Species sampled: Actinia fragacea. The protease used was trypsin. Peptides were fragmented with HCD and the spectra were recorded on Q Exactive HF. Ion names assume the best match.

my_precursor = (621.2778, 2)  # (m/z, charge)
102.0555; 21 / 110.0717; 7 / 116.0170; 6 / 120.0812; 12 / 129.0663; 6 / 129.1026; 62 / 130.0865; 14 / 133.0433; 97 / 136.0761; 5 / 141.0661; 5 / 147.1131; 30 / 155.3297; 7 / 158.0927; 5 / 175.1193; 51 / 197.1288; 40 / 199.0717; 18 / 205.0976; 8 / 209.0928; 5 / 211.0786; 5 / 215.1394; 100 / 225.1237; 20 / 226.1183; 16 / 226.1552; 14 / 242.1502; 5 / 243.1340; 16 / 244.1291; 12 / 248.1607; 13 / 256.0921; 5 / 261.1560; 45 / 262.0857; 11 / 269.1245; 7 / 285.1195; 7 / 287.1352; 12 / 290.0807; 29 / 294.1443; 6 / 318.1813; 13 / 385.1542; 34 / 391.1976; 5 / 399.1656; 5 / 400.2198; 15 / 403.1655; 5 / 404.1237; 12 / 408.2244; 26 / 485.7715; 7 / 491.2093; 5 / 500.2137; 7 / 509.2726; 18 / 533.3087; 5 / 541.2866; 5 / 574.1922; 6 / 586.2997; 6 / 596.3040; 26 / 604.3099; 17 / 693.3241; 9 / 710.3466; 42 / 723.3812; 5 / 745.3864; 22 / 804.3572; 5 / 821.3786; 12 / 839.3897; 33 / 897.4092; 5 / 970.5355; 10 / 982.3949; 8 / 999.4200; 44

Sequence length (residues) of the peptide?
It contains 10 residues.

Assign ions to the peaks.
a1 at 102.0555 | imm F at 120.0812 | y1-H2O at 129.1026 | y1-NH3 at 130.0865 | imm C(cam) at 133.0433 | y1 at 147.1131 | a2 at 215.1394 | b2-H2O at 225.1237 | b2 at 243.1340 | y2-NH3 at 244.1291 | y2 at 261.1560 | C(cam)E-CO internal at 262.0857 | C(cam)E internal at 290.0807 | b3-H2O at 385.1542 | y3-NH3 at 391.1976 | b3 at 403.1655 | C(cam)EN internal at 404.1237 | y3 at 408.2244 | y8-H2O++ at 491.2093 | y8++ at 500.2137 | y4 at 509.2726 | y5 at 596.3040 | y6-NH3 at 693.3241 | y6 at 710.3466 | y7-H2O at 821.3786 | y7 at 839.3897 | y8-NH3 at 982.3949 | y8 at 999.4200

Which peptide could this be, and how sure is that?
ELC(cam)ENSTFNK
Probability: 0.99

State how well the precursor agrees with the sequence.
Compared with the calculated m/z (621.2770), the error amounts to +1.3 ppm.